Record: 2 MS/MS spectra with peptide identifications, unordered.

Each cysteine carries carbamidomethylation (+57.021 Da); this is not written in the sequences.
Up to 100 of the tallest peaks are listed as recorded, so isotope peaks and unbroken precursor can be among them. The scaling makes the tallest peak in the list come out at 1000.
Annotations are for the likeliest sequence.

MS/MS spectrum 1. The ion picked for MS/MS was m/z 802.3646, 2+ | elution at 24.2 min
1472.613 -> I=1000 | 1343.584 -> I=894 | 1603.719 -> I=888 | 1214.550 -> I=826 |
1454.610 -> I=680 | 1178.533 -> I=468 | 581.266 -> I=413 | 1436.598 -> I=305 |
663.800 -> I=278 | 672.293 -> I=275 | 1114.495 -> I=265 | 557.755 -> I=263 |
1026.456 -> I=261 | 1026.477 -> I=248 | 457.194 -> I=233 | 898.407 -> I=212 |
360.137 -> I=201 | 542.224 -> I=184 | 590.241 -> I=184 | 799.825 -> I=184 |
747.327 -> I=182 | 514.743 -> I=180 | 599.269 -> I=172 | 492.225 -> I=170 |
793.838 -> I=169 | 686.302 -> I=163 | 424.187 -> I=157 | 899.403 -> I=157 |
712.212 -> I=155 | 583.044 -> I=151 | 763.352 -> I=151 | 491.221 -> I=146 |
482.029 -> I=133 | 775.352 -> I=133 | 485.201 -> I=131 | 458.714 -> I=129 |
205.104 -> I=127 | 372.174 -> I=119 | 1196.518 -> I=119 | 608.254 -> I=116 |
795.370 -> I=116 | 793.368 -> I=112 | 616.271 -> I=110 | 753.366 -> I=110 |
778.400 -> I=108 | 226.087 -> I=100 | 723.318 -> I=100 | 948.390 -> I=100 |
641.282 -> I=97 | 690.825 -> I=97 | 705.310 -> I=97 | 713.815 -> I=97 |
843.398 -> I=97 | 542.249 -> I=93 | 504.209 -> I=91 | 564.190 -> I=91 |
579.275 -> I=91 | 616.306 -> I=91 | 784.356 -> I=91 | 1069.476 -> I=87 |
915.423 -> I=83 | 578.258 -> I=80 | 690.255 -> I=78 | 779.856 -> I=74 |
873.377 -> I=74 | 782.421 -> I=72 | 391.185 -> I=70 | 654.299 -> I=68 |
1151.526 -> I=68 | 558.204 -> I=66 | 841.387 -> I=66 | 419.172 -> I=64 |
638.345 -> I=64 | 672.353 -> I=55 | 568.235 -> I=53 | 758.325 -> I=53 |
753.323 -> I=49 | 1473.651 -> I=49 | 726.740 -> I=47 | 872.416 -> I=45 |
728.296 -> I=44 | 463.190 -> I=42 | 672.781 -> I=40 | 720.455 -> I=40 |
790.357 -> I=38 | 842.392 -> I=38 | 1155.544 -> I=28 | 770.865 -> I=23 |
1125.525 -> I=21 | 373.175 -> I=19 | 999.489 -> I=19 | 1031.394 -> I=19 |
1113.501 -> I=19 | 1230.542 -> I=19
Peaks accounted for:
b2-H2O	226.087
TEE internal	360.137
y3-H2O	372.174
y3-H2O isotope	373.175
b4-NH3	463.190
y5	578.258
b5	581.266
b11-NH3^2	599.269
b12^2	672.293
b6	728.296
y7	763.352
parent-H2O^2	793.368
parent-NH3^2	793.838
b7	841.387
b7 isotope	842.392
b8	898.407
b8 isotope	899.403
b9	1026.477
b10	1113.501
b11-H2O	1196.518
b11	1214.550
b12	1343.584
b13-H2O	1454.610
b13	1472.613
parent	1603.719
Likeliest peptide: NEVHTM[Oxidation]LGQSTEEI, very strong, 99%
Monoisotopic mass: 1602.7196 Da

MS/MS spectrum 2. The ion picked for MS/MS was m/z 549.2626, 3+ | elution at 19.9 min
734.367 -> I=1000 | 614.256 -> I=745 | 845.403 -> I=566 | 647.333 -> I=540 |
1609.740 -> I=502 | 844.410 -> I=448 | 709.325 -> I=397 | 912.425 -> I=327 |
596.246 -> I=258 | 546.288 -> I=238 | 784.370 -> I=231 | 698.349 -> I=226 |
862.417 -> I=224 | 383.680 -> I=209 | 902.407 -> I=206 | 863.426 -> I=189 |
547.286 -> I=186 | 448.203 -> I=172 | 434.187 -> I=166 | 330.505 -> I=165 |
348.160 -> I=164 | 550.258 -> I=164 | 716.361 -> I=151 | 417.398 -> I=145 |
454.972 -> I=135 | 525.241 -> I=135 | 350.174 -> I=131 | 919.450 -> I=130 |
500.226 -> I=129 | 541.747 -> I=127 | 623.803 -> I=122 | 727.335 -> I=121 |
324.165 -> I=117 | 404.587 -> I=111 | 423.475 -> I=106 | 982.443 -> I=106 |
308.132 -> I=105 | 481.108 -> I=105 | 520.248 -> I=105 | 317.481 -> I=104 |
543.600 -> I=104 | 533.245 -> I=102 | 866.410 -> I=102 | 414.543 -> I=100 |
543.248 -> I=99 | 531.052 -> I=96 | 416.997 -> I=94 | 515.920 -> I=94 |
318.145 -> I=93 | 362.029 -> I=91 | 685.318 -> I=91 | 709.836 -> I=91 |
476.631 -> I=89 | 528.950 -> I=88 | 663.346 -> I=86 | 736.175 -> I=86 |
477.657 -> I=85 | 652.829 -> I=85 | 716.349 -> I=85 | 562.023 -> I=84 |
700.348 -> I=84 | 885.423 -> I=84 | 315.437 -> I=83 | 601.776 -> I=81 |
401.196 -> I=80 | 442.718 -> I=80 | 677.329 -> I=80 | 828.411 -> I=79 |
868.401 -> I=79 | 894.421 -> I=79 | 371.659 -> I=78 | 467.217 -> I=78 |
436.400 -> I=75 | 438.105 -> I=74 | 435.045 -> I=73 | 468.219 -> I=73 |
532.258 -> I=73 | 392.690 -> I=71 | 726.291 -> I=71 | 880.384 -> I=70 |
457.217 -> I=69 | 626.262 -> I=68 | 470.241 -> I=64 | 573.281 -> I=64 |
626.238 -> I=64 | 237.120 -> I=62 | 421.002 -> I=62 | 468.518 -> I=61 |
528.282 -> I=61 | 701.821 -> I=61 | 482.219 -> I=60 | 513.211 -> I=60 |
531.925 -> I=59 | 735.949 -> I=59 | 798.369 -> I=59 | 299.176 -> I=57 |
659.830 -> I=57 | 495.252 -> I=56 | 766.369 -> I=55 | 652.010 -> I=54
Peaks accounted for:
M[Oxidation]LG internal	318.145
y5^2	324.165
b3-H2O	348.160
b7-H2O^2	383.680
b7^2	392.690
b8-NH3^2	448.203
b4	467.217
b9^2	500.226
y4-H2O	528.282
b10-H2O^2	541.747
parent-NH3^3	543.600
y4	546.288
b5-CH4SO	550.258
b5-H2O	596.246
b5	614.256
y5	647.333
b6-CH4SO	663.346
y12-H2O^2	700.348
b6-H2O	709.325
y6-H2O	716.361
b6	727.335
y6	734.367
b7-H2O	766.369
b7	784.370
y7-H2O	844.410
y7-NH3	845.403
y7	862.417
y7 isotope	863.426
b8-H2O	894.421
y8-NH3	902.407
b8	912.425
y8	919.450
b9-NH3	982.443
Likeliest peptide: EVHTM[Oxidation]LGQSTEEIR, very strong, 99%
Monoisotopic mass: 1644.7777 Da

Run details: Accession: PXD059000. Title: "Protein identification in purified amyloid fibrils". The sample originates from Mus musculus. The study builds a transgenic mouse model expressing a human amyloidogenic immunoglobulin light chain that develops cardiac AL amyloidosis after seeding. Amyloid fibrils were purified from the heart of an affected transgenic mouse and their protein content identified by mass spectrometry. enzyme=trypsin. Source instrument: timsTOF Pro 2.